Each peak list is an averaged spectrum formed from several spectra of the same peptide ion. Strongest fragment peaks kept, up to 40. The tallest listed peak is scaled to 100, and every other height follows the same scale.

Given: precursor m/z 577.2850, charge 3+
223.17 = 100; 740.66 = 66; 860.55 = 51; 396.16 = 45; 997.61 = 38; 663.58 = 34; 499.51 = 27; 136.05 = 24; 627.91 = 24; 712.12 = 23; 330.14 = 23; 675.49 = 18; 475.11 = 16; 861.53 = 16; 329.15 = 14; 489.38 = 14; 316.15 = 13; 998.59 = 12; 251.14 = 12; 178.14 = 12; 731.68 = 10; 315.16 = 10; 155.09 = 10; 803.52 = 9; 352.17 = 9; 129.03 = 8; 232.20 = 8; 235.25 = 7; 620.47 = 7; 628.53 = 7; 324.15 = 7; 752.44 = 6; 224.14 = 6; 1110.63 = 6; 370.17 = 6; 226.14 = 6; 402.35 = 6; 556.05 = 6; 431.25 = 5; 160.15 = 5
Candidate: SYGPAGSIHGQWSAVGR (prob. 0.99)
Modified residues: none | Formula: C76H112N24O23 | Calculated mass: 1728.8332 Da | Intensity explained: 73%
Matched peaks: 136.05 (imm Y), 223.17 (a2), 232.20 (y2), 251.14 (b2), 402.35 (y4), 475.11 (y14(3+)), 489.38 (y5), 499.51 (y9(2+)), 556.05 (y10(2+)), 620.47 (b7), 627.91 (y12(2+)), 663.58 (y13(2+)), 675.49 (y6), 712.12 (y14(2+)), 731.68 (y15-H2O(2+)), 740.66 (y15(2+)), 803.52 (y7), 860.55 (y8), 861.53 (y8 13C), 997.61 (y9), 998.59 (y9 13C), 1110.63 (y10)

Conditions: The sample comes from Zea mays. Ion dissociation was performed by HCD. Expect fragment mass errors of up to 0.5 m/z.